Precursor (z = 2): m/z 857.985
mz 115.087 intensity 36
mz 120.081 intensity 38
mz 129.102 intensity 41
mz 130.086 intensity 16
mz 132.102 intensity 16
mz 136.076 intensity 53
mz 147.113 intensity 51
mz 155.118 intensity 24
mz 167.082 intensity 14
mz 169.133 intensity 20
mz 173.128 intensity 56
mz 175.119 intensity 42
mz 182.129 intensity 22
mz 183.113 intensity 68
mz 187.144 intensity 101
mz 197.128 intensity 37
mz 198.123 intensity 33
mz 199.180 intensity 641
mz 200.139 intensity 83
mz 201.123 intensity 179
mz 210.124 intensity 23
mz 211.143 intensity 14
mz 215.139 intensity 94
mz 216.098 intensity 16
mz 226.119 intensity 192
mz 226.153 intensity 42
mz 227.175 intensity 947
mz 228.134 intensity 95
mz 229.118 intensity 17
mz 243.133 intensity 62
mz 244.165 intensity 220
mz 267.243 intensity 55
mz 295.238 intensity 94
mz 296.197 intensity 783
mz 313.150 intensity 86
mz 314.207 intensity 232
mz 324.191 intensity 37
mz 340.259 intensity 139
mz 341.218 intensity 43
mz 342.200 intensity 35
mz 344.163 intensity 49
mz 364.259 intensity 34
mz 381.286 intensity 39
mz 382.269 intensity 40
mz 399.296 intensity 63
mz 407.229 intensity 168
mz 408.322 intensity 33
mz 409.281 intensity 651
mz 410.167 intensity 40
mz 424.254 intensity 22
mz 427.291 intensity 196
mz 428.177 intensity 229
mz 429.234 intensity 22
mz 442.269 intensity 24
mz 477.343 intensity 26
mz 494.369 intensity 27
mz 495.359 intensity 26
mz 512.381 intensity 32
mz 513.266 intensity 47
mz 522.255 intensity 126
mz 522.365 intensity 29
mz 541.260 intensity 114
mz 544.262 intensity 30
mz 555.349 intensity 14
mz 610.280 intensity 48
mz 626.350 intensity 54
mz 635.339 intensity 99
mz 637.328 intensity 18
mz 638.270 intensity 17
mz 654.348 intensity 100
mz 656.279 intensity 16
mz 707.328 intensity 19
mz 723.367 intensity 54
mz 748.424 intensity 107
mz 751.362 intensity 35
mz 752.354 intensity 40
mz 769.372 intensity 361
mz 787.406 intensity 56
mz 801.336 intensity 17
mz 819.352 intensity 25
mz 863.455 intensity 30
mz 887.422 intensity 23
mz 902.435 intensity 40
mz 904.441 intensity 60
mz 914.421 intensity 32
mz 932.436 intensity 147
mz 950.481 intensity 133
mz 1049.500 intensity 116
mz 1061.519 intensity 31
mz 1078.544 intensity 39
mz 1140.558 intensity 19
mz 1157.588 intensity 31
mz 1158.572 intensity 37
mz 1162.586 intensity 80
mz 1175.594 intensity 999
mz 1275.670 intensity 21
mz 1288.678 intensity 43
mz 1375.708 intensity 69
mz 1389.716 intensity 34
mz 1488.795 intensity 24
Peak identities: 129.102 [y1-H2O], 130.086 [y1-NH3], 136.076 [immonium Y], 147.113 [y1], 173.128 [internal-LS-CO], 183.113 [internal-LS-H2O], 198.123 [internal-PQ-CO], 199.180 [a2], 201.123 [internal-LS], 211.143 [internal-IP], 216.098 [internal-QS], 226.119 [internal-PQ], 226.153 [y2-H2O], 227.175 [b2], 229.118 [internal-DL], 244.165 [y2], 296.197 [internal-LLS-H2O], 313.150 [internal-PQS], 314.207 [internal-LLS], 340.259 [b3], 342.200 [internal-DLL], 399.296 [a4], 407.229 [y3], 409.281 [b4-H2O], 427.291 [b4], 428.177 [internal-PQSD], 429.234 [internal-SDLL], 522.255 [y4], 522.365 [b5-H2O], 541.260 [internal-PQSDL], 635.339 [y5], 654.348 [internal-PQSDLL], 748.424 [y6], 863.455 [y7], 950.481 [y8], 1061.519 [y9-NH3], 1078.544 [y9], 1157.588 [y10-H2O], 1158.572 [y10-NH3], 1175.594 [y10], 1288.678 [y11], 1375.708 [y12], 1488.795 [y13]
Proposed sequence: LLLSIPQSDLLDYPK, probability 99%
Modified residues: none | Elemental formula: C80H131N17O24 | Theoretical neutral mass: 1713.9553 Da | Intensity explained: 72% | Bonds covered: 13 of 14 | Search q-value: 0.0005 | Order not shown by the fragments: none

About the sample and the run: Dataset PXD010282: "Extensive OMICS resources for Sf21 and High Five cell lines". The study's record names Spodoptera frugiperda and Trichoplusia ni. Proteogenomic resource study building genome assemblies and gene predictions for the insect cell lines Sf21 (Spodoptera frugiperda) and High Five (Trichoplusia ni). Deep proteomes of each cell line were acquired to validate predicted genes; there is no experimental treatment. Digested with trypsin. Charge deconvolution was applied to those fragments whose charge was readable.